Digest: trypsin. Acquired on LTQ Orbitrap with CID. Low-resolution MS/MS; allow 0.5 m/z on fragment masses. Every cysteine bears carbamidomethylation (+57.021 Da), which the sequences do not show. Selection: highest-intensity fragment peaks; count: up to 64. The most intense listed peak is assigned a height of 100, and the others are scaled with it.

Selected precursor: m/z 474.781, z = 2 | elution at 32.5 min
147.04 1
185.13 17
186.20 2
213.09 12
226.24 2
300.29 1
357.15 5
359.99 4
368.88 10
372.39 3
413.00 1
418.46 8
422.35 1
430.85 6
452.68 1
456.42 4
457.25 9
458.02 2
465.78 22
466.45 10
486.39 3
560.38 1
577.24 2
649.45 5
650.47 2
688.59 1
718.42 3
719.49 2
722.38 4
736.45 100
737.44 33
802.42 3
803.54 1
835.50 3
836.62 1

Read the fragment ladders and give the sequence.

Precursor: m/z 474.781; charge: 2+; neutral mass: 947.547 Da.

For the y series, read from the C-terminus and start from water plus a proton (19.018):
y(n) 372.39: +353.37 = unidentified residues
y(n) 486.39: +114.00 = N
y(n) 649.45: +163.06 = Y
y(n) 736.45: +87.00 = S
y(n) 835.50: +99.05 = V
Whole peptide (MH+) minus the last y ion: 113.05 = L/I

b series, read from the N-terminus, beginning at a proton (1.007):
b2 213.09: +212.08 = a gap that may be D + P, or L/I + V (this step gives no order)
b(n) 802.42: +589.33 = unidentified residues
Interval from the last b ion to the full peptide (MH+ less H2O): 128.12 = K/Q

Between the cleavages of b 802.42 and y 372.39, by the precursor mass: 225.25 = a gap that may be K/Q + P (this step gives no order)

The steps fix LVSYN{225.25}(K/Q), where a mass stands for residues that they leave open. I and L are not distinguished.

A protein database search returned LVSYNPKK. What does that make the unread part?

225.25 = PK (calculated 225.148)
Its calculated mass is 947.544 Da, and the precursor gives 947.547.

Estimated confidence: high, 99%
Assigned peaks:
y6: 736.45
y6 13C: 737.44
precursor-H2O²⁺: 465.78
a2: 185.13
b2: 213.09
y6²⁺: 368.88
y7²⁺: 418.46
y5: 649.45
y3: 372.39
y4: 486.39
b7: 802.42
y6-H2O: 718.42
y7: 835.50
y5 13C: 650.47
b7 13C: 803.54
y7 13C: 836.62